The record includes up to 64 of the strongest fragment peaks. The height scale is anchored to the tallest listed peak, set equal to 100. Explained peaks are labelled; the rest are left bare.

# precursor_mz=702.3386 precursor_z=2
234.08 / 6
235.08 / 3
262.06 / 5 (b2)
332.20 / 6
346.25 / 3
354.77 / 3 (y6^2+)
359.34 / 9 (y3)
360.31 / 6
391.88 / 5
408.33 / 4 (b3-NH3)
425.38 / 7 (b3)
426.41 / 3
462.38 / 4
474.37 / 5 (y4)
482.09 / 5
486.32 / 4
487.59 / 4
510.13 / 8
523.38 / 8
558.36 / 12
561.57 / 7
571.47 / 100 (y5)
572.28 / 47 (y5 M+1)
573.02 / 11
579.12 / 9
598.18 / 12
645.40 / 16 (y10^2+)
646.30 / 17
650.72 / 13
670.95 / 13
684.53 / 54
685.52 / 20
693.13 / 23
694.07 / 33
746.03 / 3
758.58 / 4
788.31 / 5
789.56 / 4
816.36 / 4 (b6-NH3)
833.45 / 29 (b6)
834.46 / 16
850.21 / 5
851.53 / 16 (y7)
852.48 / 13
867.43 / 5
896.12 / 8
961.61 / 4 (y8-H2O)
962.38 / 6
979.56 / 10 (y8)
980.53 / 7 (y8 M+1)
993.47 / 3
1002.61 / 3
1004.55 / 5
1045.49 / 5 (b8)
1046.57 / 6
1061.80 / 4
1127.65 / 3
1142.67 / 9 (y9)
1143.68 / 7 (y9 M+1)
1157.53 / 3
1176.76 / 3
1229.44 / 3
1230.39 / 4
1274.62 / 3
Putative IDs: {"NFYQE[Methyl]HPDLAR": "90%"}
Mods: methylation on E5; Calculated mass: 1402.6630 Da; Precursor error: -0.2 ppm; Explained intensity: 42%; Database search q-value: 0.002; Species: Homo sapiens; Precursor neutral mass: 1402.663 Da; Stretches of unproven order: L9-R11

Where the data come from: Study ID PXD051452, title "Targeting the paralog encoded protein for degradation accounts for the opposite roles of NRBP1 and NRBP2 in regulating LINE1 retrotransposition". Derived from Homo sapiens. Recorded for this sample: strain: MCF-7; material: cells; extract: immunoprecipitate, in-gel trypsin digest. Digest: trypsin. Expect fragment mass errors of up to 0.5 m/z.